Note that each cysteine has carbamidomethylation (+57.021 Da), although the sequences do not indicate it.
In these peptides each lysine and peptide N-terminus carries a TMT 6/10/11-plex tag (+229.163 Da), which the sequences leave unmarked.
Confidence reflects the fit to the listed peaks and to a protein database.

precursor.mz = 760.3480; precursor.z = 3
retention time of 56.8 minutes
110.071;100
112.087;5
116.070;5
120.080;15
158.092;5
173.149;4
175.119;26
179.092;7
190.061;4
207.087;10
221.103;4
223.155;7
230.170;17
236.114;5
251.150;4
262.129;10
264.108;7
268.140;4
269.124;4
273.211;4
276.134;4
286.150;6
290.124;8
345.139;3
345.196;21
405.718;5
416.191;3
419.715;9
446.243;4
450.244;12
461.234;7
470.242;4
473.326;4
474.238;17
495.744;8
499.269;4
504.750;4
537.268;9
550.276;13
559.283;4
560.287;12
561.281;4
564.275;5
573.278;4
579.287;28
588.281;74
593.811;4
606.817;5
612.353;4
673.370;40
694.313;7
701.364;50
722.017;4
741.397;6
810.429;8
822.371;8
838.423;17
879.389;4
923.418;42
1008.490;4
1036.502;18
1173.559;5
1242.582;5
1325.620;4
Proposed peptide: DENIHTS(+79.97)HITQDEFQR
Confidence: fair
Runners-up: DENIHT(+79.97)SHITQDEFQR (speculative)
Too few site-determining ions to place the modification firmly.
Protein: Centromere protein C (CENPC, Q03188) | Measured neutral mass: 2278.022 Da
Identified fragments (first sequence): 110.071 -> imm. H | 112.087 -> imm. R-NH3 | 120.080 -> imm. F | 158.092 -> y1-NH3 | 175.119 -> y1 | 223.155 -> int IH-CO | 230.170 -> cleaved tag | 251.150 -> int IH | 276.134 -> int FQ | 286.150 -> y2-NH3 | 345.139 -> int TQD | 345.196 -> b1 | 419.715 -> b5++ | 446.243 -> a2 | 450.244 -> y3 | 461.234 -> b6-H2O++ | 470.242 -> b6++ | 474.238 -> b2 | 504.750 -> b7-H3PO4++ | 560.287 -> a3 | 561.281 -> y4-H2O | 573.278 -> b8-H3PO4++ | 579.287 -> y4 | 588.281 -> b3 | 673.370 -> a4 | 694.313 -> y5 | 701.364 -> b4 | 810.429 -> a5 | 822.371 -> y6 | 838.423 -> b5 | 923.418 -> y7 | 1008.490 -> b7-H3PO4 | 1036.502 -> y8 | 1173.559 -> y9 | 1242.582 -> y10-H3PO4

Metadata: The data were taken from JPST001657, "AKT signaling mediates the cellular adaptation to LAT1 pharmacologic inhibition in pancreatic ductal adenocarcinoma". The material is from Homo sapiens. The digesting enzyme was trypsin. These spectra were measured on Q Exactive.